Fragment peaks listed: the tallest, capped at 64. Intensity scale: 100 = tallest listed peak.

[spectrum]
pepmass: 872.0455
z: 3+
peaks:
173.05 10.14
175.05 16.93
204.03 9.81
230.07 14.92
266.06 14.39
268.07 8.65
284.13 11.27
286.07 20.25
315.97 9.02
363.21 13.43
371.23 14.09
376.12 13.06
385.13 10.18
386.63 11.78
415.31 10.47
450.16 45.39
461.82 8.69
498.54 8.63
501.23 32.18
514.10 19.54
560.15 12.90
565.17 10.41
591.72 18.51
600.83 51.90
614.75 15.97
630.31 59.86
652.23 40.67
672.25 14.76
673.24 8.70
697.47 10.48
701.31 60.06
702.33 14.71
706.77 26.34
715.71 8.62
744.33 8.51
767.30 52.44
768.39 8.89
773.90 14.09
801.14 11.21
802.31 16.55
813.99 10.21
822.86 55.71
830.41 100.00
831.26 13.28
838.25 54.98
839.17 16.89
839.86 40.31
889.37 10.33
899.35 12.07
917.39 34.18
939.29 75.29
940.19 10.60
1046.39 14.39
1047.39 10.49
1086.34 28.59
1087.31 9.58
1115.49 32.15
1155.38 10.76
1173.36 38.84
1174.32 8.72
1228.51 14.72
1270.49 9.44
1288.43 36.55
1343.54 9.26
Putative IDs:
#1 [+229.1629]-SALEAESES[+79.9663]LDSFTADSDSTSR (fairly high)
Chemical formula: C100[13C]4H166N26[15N]O49P
Precursor mass error: -0.9 ppm
Matched intensity: 63%
Observed mass: 2613.115 Da
Residues the ladder does not order: S1-L3, A5-E6, S9-L10, T20-S21
Peak labels: 175.05 -> y1; 363.21 -> y3; 450.16 -> y4; 565.17 -> y5; 652.23 -> y6; 767.30 -> y7; 838.25 -> y8; 939.29 -> y9; 1086.34 -> y10; 1173.36 -> y11; 1288.43 -> y12; 501.23 -> b3; 630.31 -> b4; 830.41 -> b6; 917.39 -> b7; 1046.39 -> b8; 1155.38 -> y11-H2O; 899.35 -> b7-H2O; 1115.49 -> b9-H3PO4; 1228.51 -> b10-H3PO4; 1343.54 -> b11-H3PO4; 672.25 -> b11-H3PO4^2; 715.71 -> b12-H3PO4^2; 701.31 -> b5 or y13^2; 889.37 -> a7 or b14^2; 768.39 -> y7 iso1; 831.26 -> b6 iso1; 839.17 -> y8 iso1; 940.19 -> y9 iso1; 1047.39 -> b8 iso1; 1087.31 -> y10 iso1; 1174.32 -> y11 iso1

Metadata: This one is from Homo sapiens. The sample: material: liver biopsy; clinical group: chronic hepatitis C virus infection; treatment: before and after direct-acting antiviral therapy mixed in TMT plex. Measurements were performed with Orbitrap Fusion as the instrument. MS2 resolution: low (0.5 m/z tolerance).